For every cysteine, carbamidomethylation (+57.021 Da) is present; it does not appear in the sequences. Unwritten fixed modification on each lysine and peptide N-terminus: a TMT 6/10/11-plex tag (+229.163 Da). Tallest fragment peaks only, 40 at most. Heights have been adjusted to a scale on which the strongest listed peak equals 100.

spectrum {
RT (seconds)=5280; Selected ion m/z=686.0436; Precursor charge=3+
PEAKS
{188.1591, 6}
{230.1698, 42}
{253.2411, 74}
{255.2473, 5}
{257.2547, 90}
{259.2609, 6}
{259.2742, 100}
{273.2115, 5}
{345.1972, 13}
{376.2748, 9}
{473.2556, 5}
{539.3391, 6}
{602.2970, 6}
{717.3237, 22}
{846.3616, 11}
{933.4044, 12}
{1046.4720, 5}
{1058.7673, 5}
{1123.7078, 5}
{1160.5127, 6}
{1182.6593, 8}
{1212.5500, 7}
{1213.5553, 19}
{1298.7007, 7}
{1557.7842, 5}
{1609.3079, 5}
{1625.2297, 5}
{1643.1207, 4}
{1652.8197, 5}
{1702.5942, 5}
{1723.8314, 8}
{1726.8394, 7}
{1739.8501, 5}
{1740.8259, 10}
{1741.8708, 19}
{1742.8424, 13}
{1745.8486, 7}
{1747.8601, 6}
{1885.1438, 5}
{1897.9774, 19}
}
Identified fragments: 376.2748 (y1) | 539.3391 (y2) | 1123.7078 (y5) | 345.1972 (b1) | 473.2556 (b2) | 602.2970 (b3) | 717.3237 (b4) | 846.3616 (b5) | 933.4044 (b6) | 1046.4720 (b7) | 1160.5127 (b8) | 230.1698 (whole tag)
Suggested sequence: DQEDESLNKYK
Chance of being right: 99%
PTMs: only the fixed ones | Chemical formula: C81[13C]12H149N18[15N]3O30 | Monoisotopic mass: 2055.1093 Da | Precursor error: -0.2 ppm | Explained intensity: 24% | Source protein: Rho GDP-dissociation inhibitor 3 (MGAL_10B057277, A0A8B6CJ27)

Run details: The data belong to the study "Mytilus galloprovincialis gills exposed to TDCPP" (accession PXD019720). The biological material was derived from Mytilus galloprovincialis. The sample: run type: fraction series; material: gills; mixed conditions: control, solvent control (acetone) and TDCPP 10 µg/L at 7 and 28 days; extract: high pH reversed-phase peptide fraction; fraction: fraction 3. Proteolytic enzyme: trypsin. Measurements were performed with LTQ Orbitrap Elite as the instrument.